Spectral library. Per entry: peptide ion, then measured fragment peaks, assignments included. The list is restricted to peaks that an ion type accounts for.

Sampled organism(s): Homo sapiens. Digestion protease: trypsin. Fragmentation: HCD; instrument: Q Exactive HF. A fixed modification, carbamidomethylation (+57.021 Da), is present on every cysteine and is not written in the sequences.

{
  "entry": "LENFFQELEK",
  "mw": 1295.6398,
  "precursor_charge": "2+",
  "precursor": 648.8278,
  "mzs": [101.071, 102.055, 120.081, 129.102, 130.086, 147.113, 215.139, 243.134, 258.142, 357.177, 389.239, 405.174, 409.186, 504.241, 518.278, 629.314, 646.338, 793.405, 940.486, 1054.515, 1183.574],
  "intensities": [23, 33, 83, 59, 18, 31, 100, 59, 9, 26, 13, 7, 8, 7, 13, 9, 26, 43, 15, 49, 11],
  "assignment": ["Imm-Q", "Imm-E", "Imm-F", "y_1-H2O", "y_1-NH3", "y_1", "a_2", "b_2", "y_2-H2O", "b_3", "y_3", "int. FQE", "int. NFF", "b_4", "y_4", "y_5-NH3", "y_5", "y_6", "y_7", "y_8", "y_9"]
}
Probability: 0.99